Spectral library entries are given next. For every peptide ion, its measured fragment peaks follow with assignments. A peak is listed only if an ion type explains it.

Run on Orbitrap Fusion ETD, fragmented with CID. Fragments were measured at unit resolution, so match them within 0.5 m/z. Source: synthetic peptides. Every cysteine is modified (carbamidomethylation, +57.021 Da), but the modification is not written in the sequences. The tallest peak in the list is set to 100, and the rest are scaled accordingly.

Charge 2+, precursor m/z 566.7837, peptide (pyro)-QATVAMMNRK
284.0 : 6.6% <b3>
303.1 : 8.2% <y2>
340.1 : 4.4% <y5²⁺>
355.1 : 17.3% <a4>
365.1 : 14.5% <b4-H2O>
375.7 : 16.4% <y6²⁺>
383.1 : 35.8% <b4>
417.2 : 13.1% <y3>
425.2 : 9.7% <y7²⁺>
437.3 : 4.9% <b5-NH3>
454.2 : 41.0% <b5>
455.1 : 5.9% <b5 M+1>
475.8 : 9.6% <y8²⁺>
531.2 : 7.2% <y4-NH3>
548.3 : 64.6% <y4>
549.2 : 27.4% <y4 M+1>
557.5 : 100.0% <parent-H2O²⁺>
585.2 : 7.3% <b6>
662.3 : 5.7% <y5-NH3>
679.3 : 49.0% <y5>
680.3 : 10.5% <y5 M+1>
733.2 : 7.7% <y6-NH3>
750.3 : 59.2% <y6>
751.3 : 10.1% <y6 M+1>
986.4 : 5.6% <b9>
How sure: high, 99%

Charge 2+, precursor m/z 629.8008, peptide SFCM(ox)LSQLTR
276.1 : 9.0% <y2>
377.1 : 17.7% <b3-H2O>
389.2 : 12.8% <y3>
395.1 : 8.2% <b3>
512.8 : 80.7% <y8²⁺>
517.3 : 13.5% <y4>
542.0 : 10.6% <b4>
586.4 : 8.6% <y9²⁺ or y5-H2O>
604.3 : 35.5% <y5>
605.3 : 8.3% <y5 M+1>
620.6 : 100.0% <parent-H2O²⁺>
655.1 : 8.7% <b5>
717.3 : 22.9% <y6>
718.4 : 7.8% <y6 M+1>
742.2 : 8.3% <b6>
864.4 : 22.5% <y7>
1007.4 : 8.2% <y8-NH3>
1024.4 : 16.1% <y8>
1084.5 : 6.8% <b9>
How sure: high, 99%

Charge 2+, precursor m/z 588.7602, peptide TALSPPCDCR
173.0 : 3.4% <b2>
286.1 : 9.4% <b3>
335.1 : 9.2% <y2>
345.1 : 2.5% <a4>
354.2 : 2.1% <y5²⁺>
355.1 : 14.3% <b4-H2O>
373.1 : 31.6% <b4>
374.1 : 3.1% <b4 M+1>
402.6 : 58.7% <y6²⁺>
446.1 : 14.4% <y7²⁺>
450.0 : 2.4% <y3>
470.2 : 4.3% <b5>
502.8 : 37.6% <y8²⁺>
567.2 : 3.3% <b6>
579.5 : 46.2% <parent-H2O²⁺>
707.2 : 6.3% <y5>
708.1 : 1.8% <y5 M+1>
804.2 : 100.0% <y6>
805.2 : 20.3% <y6 M+1>
842.3 : 5.4% <b8>
891.2 : 40.6% <y7>
892.3 : 8.7% <y7 M+1>
1004.4 : 4.6% <y8>
How sure: high, 99%

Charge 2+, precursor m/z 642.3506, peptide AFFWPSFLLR
191.0 : 1.8% <a2>
219.1 : 4.6% <b2>
288.2 : 1.8% <y2>
366.1 : 16.7% <b3>
367.0 : 2.4% <b3 M+1>
401.2 : 7.8% <y3>
459.8 : 7.2% <y7²⁺>
524.2 : 18.1% <a4>
533.4 : 25.6% <y8²⁺>
548.3 : 5.2% <y4>
549.3 : 1.1% <y4 M+1>
552.2 : 33.3% <b4>
553.2 : 5.6% <b4 M+1>
633.4 : 8.3% <parent-H2O²⁺>
635.3 : 3.7% <y5>
732.4 : 100.0% <y6>
733.3 : 19.4% <y6 M+1>
736.3 : 3.3% <b6>
883.3 : 6.2% <b7>
884.3 : 1.6% <b7 M+1>
918.4 : 25.8% <y7>
919.4 : 6.9% <y7 M+1>
996.4 : 2.1% <b8>
1065.5 : 14.4% <y8>
1066.5 : 4.4% <y8 M+1>
1109.4 : 2.5% <b9>
How sure: high, 99%